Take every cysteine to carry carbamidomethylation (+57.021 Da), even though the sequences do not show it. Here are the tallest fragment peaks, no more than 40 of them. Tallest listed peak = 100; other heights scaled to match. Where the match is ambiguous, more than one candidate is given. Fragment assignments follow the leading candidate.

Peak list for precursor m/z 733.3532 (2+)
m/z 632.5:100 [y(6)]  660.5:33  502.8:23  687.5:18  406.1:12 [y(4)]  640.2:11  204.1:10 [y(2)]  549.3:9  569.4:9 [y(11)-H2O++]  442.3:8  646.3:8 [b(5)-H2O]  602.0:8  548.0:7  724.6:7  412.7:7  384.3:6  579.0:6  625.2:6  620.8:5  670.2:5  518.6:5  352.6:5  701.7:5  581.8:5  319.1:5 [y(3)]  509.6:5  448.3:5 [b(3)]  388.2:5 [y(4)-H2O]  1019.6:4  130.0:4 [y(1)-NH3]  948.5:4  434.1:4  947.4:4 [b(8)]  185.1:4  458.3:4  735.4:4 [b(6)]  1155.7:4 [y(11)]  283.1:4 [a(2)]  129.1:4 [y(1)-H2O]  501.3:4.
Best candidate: M(ox)YHSEAVLLSDGK
Chance of being right: 0.98
Lower-ranked matches: none
Modified residues: oxidation on M1
Formula: C63H100N16O22S
Calculated monoisotopic mass: 1464.6919 Da
Precursor error: -0.0 ppm
Bonds covered: 8 of 12
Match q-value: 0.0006
Protein: WSC domain-containing protein (FOXG_13095, A0A0J9WSF2)
Observed mass: 1464.692 Da
Order taken from the database: M1-Y2, S4-A6, G12-K13

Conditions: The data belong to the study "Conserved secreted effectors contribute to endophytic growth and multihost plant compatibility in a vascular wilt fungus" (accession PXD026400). This one is from Fusarium oxysporum f. sp. lycopersici 4287. The sample: strain: 4287; extract: secreted proteins, 3 kDa cutoff concentrate, in-gel trypsin digest. Cleavage enzyme: trypsin. Instrument for these spectra: LTQ Orbitrap Elite. The fragment scans are low resolution (about ±0.5 m/z).